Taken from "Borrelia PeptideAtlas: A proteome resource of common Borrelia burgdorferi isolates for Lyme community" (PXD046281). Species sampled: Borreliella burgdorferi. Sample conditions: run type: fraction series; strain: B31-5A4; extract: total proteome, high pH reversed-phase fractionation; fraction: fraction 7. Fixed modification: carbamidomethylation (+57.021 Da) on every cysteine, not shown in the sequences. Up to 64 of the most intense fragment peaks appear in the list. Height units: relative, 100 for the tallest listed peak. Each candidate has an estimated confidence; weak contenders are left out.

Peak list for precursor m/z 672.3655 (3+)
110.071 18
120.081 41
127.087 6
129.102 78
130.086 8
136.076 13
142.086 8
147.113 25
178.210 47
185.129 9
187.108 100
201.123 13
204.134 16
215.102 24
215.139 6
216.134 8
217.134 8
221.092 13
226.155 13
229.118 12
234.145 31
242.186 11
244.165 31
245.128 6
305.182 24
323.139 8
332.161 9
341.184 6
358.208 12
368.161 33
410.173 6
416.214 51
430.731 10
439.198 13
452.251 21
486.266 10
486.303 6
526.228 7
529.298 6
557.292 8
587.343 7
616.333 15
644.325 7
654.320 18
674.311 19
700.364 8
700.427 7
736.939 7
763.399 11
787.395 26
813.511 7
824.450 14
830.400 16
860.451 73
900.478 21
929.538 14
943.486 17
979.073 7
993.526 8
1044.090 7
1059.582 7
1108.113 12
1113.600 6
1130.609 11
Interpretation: [Acetyl]-ISN[Deamidated]KGSEALIVPFSLPDGK
Confidence in the match: 90%
Elemental formula: C91H147N21O30 | Calculated mass: 2014.0623 Da | Precursor mass error: +6.1 ppm | Intensity explained: 43% | Measured neutral mass: 2014.075 Da | Stretches of unproven order: I1-A8, I10-V11, P16-D17
Assigned peaks:
110.071 18 ?
120.081 41 immonium F
127.087 6 ?
129.102 78 y(1)-H2O
130.086 8 y(1)-NH3
136.076 13 ?
142.086 8 ?
147.113 25 y(1)
178.210 47 ?
185.129 9 ?
187.108 100 y(2)-NH3
201.123 13 ?
204.134 16 y(2)
215.102 24 ?
215.139 6 a(2)
216.134 8 ?
217.134 8 ?
221.092 13 ?
226.155 13 ?
229.118 12 ?
234.145 31 ?
242.186 11 ?
244.165 31 ?
245.128 6 ?
305.182 24 ?
323.139 8 ?
332.161 9 internal-PFS
341.184 6 ?
358.208 12 ?
368.161 33 ?
410.173 6 ?
416.214 51 y(4)
430.731 10 y(8) 2+
439.198 13 ?
452.251 21 ?
486.266 10 ?
486.303 6 ?
526.228 7 ?
529.298 6 y(5)
557.292 8 ?
587.343 7 ?
616.333 15 y(6)
644.325 7 ?
654.320 18 ?
674.311 19 ?
700.364 8 ?
700.427 7 ?
736.939 7 ?
763.399 11 y(7)
787.395 26 ?
813.511 7 ?
824.450 14 ?
830.400 16 b(8)
860.451 73 y(8)
900.478 21 ?
929.538 14 ?
943.486 17 b(9)
979.073 7 ?
993.526 8 ?
1044.090 7 ?
1059.582 7 ?
1108.113 12 ?
1113.600 6 ?
1130.609 11 ?